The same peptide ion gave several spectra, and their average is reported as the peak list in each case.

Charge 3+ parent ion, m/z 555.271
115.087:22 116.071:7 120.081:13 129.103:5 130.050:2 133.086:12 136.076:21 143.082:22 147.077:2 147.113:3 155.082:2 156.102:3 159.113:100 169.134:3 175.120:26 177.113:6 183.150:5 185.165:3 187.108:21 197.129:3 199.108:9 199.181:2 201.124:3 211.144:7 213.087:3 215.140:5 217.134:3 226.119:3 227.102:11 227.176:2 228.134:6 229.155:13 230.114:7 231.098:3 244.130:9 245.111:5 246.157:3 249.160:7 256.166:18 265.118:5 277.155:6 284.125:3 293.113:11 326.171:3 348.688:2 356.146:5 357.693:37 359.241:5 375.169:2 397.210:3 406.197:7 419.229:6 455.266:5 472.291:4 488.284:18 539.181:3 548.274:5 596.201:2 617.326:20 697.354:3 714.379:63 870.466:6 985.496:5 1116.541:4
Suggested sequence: (+43.01)-VLYEMDGVPEELAR, secure, 99%
Modifications: carbamylation on the N-terminus | Formula: C72H114N18O25S | Bonds covered: 12 of 13 | Organism: Escherichia coli
Peak assignments:
115.09  a1
136.08  Y immonium
143.08  b1
169.13  internal VP-CO
175.12  y1
197.13  internal VP
199.11  internal PE-CO
227.10  internal PE
246.16  y2
249.16  internal LY-CO
256.17  b2
265.12  internal YE-CO
277.16  internal LY
293.11  internal YE
326.17  internal VPE
348.69  y6-H2O(2+)
356.15  internal PEE
357.69  y6(2+)
359.24  y3
406.20  internal LYE
419.23  b3
488.28  y4
539.18  internal YEMD
548.27  b4
617.33  y5
697.35  y6-NH3
714.38  y6
870.47  y8
985.50  y9
1116.54  y10

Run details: Origin (species): Escherichia coli. Fragmentation type: HCD.